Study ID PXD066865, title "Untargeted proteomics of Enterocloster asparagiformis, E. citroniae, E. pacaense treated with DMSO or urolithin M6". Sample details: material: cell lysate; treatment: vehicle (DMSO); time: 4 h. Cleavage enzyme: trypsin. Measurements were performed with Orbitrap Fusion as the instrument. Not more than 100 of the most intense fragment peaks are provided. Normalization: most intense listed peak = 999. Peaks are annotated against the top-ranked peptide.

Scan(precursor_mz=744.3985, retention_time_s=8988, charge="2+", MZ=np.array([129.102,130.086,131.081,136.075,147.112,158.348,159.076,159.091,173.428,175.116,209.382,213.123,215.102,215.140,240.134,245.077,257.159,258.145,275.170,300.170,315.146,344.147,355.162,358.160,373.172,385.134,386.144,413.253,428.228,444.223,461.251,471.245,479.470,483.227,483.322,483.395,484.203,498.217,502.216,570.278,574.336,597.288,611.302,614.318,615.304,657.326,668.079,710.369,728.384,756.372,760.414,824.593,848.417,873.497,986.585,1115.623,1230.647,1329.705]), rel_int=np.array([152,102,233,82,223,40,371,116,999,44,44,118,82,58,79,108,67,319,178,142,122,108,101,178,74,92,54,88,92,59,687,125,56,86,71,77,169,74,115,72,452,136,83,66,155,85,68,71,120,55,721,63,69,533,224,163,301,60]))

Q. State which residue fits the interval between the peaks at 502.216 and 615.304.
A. Between the peaks lies a gap of 113.088, matching leucine or isoleucine (L/I), for which the residue mass is 113.084.

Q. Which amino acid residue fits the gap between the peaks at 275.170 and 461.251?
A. The separation is 186.081, consistent with tryptophan (W) at residue mass 186.079.

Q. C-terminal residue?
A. K, that is, lysine.

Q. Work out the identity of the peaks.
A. y1 (147.11), y2 (275.17), y3 (461.25), y4 (574.34), y5 (760.41), y6 (873.50), y7 (986.59), y8 (1115.62), y9 (1230.65), y10 (1329.71), b2 (159.08), b3 (258.15), b4 (373.17), b5 (502.22), b6 (615.30), b7 (728.38), y1-18 (129.10), y1-17 (130.09), y2-18 (257.16), y3-17 (444.22), b3-18 (240.13), b4-18 (355.16), b5-18 (484.20), b6-18 (597.29), b7-18 (710.37), a2 (131.08), int VD (215.10), int DE (245.08), int LW (300.17), int WQ (315.15), int VDE (344.15), int DEL (358.16), int LLW (413.25), int IWQ (428.23), int DELL (471.25), imm. W (159.09)

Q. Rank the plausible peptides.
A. SAVDELLWIWQK [very high, 99%]

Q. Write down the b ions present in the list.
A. b2, b3, b4, b5, b6 and b7.

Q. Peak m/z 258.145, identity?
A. m/z 258.145, ion b3, the first 3 residues (SAV), charge 1+.